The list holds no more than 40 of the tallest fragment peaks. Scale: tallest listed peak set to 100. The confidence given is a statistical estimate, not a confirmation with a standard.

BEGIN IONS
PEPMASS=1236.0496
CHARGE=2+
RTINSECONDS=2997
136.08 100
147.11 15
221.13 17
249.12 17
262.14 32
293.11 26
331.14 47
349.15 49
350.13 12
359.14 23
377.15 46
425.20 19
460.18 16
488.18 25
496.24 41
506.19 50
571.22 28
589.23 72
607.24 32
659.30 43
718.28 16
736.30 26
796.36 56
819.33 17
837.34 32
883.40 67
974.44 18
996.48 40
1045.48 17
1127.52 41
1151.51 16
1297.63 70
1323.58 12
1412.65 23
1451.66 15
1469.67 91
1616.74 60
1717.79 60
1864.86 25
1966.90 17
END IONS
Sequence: [+42.0106]-GGGYETFTFGDGLMLSHYAYDK (75%)
Neutral mass: 2470.085 Da
Peak identities: Y immonium (136.08); y1 (147.11); int TF-CO (221.13); int TF (249.12); y2 (262.14); int YE (293.11); a4 (349.15); int GYE (350.13); b4-H2O (359.14); b4 (377.15); y3 (425.20); b5-H2O (488.18); y4 (496.24); b5 (506.19); b6-H2O (589.23); b6 (607.24); y5 (659.30); b7-H2O (736.30); y6 (796.36); b8-H2O (837.34); y7 (883.40); y8 (996.48); y9 (1127.52); y11 (1297.63); y12 (1412.65); y13-H2O (1451.66); y13 (1469.67); y14 (1616.74); y15 (1717.79); y16 (1864.86)

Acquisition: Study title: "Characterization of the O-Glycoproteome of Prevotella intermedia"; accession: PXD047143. Species sampled: Prevotella intermedia ATCC 25611 = DSM 20706. The sample: strain: ATCC 25611. Enzyme used for proteolysis: trypsin. Acquisition instrument: Orbitrap Fusion Lumos.